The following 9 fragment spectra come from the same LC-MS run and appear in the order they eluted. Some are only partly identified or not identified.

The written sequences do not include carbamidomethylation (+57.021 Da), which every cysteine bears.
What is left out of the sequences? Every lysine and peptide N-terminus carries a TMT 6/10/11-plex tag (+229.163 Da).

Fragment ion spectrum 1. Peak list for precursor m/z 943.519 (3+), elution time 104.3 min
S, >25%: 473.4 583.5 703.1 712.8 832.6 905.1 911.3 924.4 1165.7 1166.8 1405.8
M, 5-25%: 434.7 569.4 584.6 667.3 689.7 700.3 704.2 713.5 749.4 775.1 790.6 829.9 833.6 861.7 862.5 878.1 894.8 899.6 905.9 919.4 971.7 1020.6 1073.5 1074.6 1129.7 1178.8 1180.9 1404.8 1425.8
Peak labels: 473.4: y2, 790.6: y5, 861.7: y6, 1073.5: y8, 712.8: y11^2, 832.6: y14^2, 700.3: b2, 434.7: b4^2, 1165.7: b7, 583.5: b7^2, 667.3: b9^2, 1404.8: b10, 703.1: b10^2, 1178.8: b19^2, 878.1: b14-H3PO4^2, 1129.7: b19-H3PO4^2, 829.9: b13-H3PO4^2 or y20^3, 911.3: parent-H3PO4^3, 1074.6: y8 iso1
Candidate: LKPAPTVPAAPSS[Phospho]PDATSEPK
Posterior probability: 85%
Not ruled out: LKPAPTVPAAPS[Phospho]SPDATSEPK (10%)
Positional isomers that this scan does not fully resolve.

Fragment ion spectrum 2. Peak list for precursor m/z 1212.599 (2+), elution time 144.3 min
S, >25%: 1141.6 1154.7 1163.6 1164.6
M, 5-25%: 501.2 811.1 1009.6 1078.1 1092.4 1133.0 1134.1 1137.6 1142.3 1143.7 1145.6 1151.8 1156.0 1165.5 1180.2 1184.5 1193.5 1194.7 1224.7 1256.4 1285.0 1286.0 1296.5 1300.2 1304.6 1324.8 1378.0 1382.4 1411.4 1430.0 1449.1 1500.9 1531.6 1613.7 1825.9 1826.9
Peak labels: 1009.6: y8, 1137.6: y9, 1224.7: y10, 1500.9: y12, 1613.7: y13, 1825.9: y15, 811.1: b5, 501.2: b3-H3PO4, 1163.6: parent-H3PO4^2, 1826.9: y15 iso1
Candidate: TTS[Phospho]PDLFESQSLTSASSK
Posterior probability: 75%
Not ruled out: TT[Phospho]SPDLFESQSLTSASSK (5%); anything else (20%)
Positional isomers that this scan does not fully resolve.

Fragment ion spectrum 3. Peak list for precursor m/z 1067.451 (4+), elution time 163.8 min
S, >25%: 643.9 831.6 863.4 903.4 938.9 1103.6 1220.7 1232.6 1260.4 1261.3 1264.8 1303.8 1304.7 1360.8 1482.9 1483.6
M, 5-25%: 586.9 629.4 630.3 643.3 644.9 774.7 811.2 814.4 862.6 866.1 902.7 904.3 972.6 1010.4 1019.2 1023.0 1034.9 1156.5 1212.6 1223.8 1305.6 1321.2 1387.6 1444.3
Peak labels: 1156.5: y10, 1260.4: y22^2, 1360.8: y24^2, 629.4: b5, 972.6: b8, 1103.6: b9, 1303.8: b11, 643.3: y6-H2O or y11^2, 1482.9: y26^2 or b26-H2O^2
Candidate: AASGITNQMSIDELSPCEEEAPS[Phospho]SPAEDEHNQN[Deamidated]GNLD
Posterior probability: 50%
Not ruled out: AASGITNQMSIDELSPCEEEAPS[Phospho]SPAEDEHN[Deamidated]QNGNLD (10%); AASGITNQMSIDELSPCEEEAPS[Phospho]SPAEDEHNQNGN[Deamidated]LD (10%); anything else (30%)

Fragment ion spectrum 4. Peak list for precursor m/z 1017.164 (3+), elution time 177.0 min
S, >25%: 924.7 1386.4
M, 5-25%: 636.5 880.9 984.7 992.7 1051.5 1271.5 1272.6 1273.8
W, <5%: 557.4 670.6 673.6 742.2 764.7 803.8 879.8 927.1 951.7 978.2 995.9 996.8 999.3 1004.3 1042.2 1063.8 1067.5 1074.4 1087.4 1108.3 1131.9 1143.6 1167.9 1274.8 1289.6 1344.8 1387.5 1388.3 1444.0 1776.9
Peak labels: 636.5: y3, 764.7: y4, 1273.8: y9, 1344.8: y10, 1444.0: y11, 1289.6: b10, 1776.9: b15, 1051.5: b18^2, 1108.3: b19^2, 1143.6: b20^2, 1386.4: b22^2, 1271.5: b10-H2O, 984.7: parent-H3PO4^3, 1272.6: b10-H2O iso1, 1274.8: y9 iso1
Candidate: GDVMS[Phospho]TACGTPGYVAPEVLAQKPY
Posterior probability: 30%
Not ruled out: GDVMSTACGT[Phospho]PGYVAPEVLAQKPY (25%); GDVMSTACGTPGY[Phospho]VAPEVLAQKPY (20%); GDVMST[Phospho]ACGTPGYVAPEVLAQKPY (15%)
Positional isomers that this scan does not fully resolve.

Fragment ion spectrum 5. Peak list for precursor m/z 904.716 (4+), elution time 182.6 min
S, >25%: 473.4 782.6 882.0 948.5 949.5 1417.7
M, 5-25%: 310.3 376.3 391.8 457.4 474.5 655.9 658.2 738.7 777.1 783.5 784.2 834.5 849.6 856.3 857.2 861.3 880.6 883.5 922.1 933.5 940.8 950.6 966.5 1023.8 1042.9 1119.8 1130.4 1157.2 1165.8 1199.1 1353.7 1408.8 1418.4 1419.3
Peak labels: 376.3: y1, 473.4: y2, 782.6: y5, 391.8: y5^2, 940.8: y14^2, 457.4: b2, 948.5: b7, 474.5: y2 iso1, 783.5: y5 iso1, 949.5: b7 iso1
Candidate: VQPPSPLPSSIDSNSS[Phospho]PEEATQFQPIVPK isolated at M+1
Posterior probability: 50%
Not ruled out: VQPPSPLPSSIDSNS[Phospho]SPEEATQFQPIVPK isolated at M+1 (10%); VQPPSPLPSS[Phospho]IDSNSSPEEATQFQPIVPK isolated at M+1 (10%); VQPPSPLPSSIDS[Phospho]NSSPEEATQFQPIVPK isolated at M+1 (10%); anything else (20%)
Positional isomers that this scan does not fully resolve.

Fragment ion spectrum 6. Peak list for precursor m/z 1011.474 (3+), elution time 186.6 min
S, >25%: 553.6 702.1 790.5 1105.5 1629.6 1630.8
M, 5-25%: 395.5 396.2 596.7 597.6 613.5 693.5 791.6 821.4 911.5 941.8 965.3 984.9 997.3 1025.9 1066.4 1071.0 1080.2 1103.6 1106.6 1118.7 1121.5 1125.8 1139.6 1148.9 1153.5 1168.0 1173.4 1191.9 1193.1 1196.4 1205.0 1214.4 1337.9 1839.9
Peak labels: 693.5: y4, 790.5: y5, 1105.5: y8, 553.6: y8^2, 702.1: y11^2, 1629.6: b12, 1839.9: b14, 791.6: y5 iso1, 1630.8: b12 iso1
Candidate: YAYFN[Deamidated]GCSSPT[Phospho]APLSPMSPPGYK isolated at M+1
Posterior probability: 90%
Not ruled out: none

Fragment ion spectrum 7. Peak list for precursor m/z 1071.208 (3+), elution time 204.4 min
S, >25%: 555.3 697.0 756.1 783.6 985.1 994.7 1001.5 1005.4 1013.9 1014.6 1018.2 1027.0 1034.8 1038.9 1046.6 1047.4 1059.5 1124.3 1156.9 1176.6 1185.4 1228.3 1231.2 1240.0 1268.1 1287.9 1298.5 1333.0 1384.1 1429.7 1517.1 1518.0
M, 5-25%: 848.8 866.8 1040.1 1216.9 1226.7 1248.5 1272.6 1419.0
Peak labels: none made
Candidate: none found

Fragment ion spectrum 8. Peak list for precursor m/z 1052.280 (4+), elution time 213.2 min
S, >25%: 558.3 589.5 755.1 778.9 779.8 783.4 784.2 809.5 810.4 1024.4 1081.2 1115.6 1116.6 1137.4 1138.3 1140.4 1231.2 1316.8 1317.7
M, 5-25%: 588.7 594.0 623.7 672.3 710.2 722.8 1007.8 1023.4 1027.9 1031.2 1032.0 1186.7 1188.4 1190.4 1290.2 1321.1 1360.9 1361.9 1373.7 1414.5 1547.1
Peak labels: 1115.6: y9, 558.3: y9^2, 1186.7: y10, 594.0: y10^2, 755.1: y14^2, 1023.4: y19^2, 1137.4: y21^2, 1316.8: y25^2, 623.7: b3, 809.5: b5, 1360.9: b11, 1321.1: b23^2, 1032.0: y20-H3PO4^2, 1081.2: y20^2 or b19^2, 1027.9: parent-H3PO4^4, 1116.6: y9 iso1, 1361.9: b11 iso1
Candidate: FFVSVPGNVLATLN[Deamidated]GSVLDS[Phospho]PSEGPGPAAPAADAEGQK
Posterior probability: 80%
Not ruled out: FFVSVPGN[Deamidated]VLATLNGSVLDS[Phospho]PSEGPGPAAPAADAEGQK (10%)

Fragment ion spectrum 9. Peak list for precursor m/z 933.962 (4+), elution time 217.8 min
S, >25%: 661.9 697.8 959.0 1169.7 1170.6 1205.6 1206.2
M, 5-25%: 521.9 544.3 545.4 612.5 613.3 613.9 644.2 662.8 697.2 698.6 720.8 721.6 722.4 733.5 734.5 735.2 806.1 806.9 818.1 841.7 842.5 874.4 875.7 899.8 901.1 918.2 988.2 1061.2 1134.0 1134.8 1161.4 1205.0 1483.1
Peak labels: 544.3: y3, 661.9: y11^2, 697.2: y12^2, 874.4: b15^2, 918.2: b16^2, 1134.0: b20^2, 1169.7: b21^2, 1205.6: b22^2, 613.3: y4-H3PO4 or y10^2, 899.8: y16^2 or y17-H3PO4^2
Candidate: GAS[Phospho]PVPESSLTADLLSVDAFAAPSPASTAS[Phospho]PAK isolated at M+2
Posterior probability: 55%
Not ruled out: GASPVPES[Phospho]SLTADLLSVDAFAAPSPASTAS[Phospho]PAK isolated at M+2 (5%); GASPVPESS[Phospho]LTADLLSVDAFAAPSPASTAS[Phospho]PAK isolated at M+2 (5%); anything else (35%)
Positional isomers that this scan does not fully resolve.

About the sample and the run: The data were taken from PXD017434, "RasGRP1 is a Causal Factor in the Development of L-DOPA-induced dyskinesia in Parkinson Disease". This one is from Mus musculus. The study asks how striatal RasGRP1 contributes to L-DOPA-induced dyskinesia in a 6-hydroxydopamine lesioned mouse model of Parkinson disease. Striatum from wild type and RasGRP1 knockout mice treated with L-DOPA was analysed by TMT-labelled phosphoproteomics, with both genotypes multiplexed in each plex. Sample conditions: material: striatum; treatment: L-DOPA; extract: phosphopeptide enrichment (Fe-NTA). Proteolytic enzyme: trypsin. The fragmentation method was CID, and the measurements were made on Orbitrap Fusion. Low-resolution MS/MS; allow 0.5 m/z on fragment masses.